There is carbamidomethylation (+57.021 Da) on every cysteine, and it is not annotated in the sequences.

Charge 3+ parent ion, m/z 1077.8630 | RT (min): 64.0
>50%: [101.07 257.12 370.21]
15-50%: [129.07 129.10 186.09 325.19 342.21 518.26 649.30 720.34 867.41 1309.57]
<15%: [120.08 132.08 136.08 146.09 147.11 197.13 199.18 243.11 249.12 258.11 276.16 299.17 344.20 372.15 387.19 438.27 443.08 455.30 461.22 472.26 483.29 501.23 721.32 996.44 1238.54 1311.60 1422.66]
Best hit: AGQLIFTLDSTKEQYNLANQEFAMNQEK
Estimated probability: 0.99
Mods: none | Theoretical neutral mass: 3230.5554 Da | Explained intensity: 77% | Bond coverage: 14 of 27 | Protein: Efflux RND transporter periplasmic adaptor subunit (FUT82_12195, A0A0B7GRZ7)
Annotation: 120.08 -> imm. F, 129.07 -> b2, 129.10 -> y1-18, 136.08 -> imm. Y, 147.11 -> y1, 186.09 -> GQ internal, 243.11 -> NQ internal, 249.12 -> FT internal, 257.12 -> b3, 258.11 -> EQ internal, 276.16 -> y2, 299.17 -> GQL internal, 342.21 -> a4, 370.21 -> b4, 372.15 -> NQE internal, 387.19 -> y3-17, 455.30 -> a5, 483.29 -> b5, 501.23 -> y4-17, 518.26 -> y4, 649.30 -> y5, 720.34 -> y6, 867.41 -> y7, 996.44 -> y8, 1238.54 -> y10, 1309.57 -> y11, 1422.66 -> y12

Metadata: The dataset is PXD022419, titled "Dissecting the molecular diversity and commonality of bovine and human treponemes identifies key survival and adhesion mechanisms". Sample details: material: cell pellet. The proteins underwent trypsin digestion. Which instrument? Q Exactive.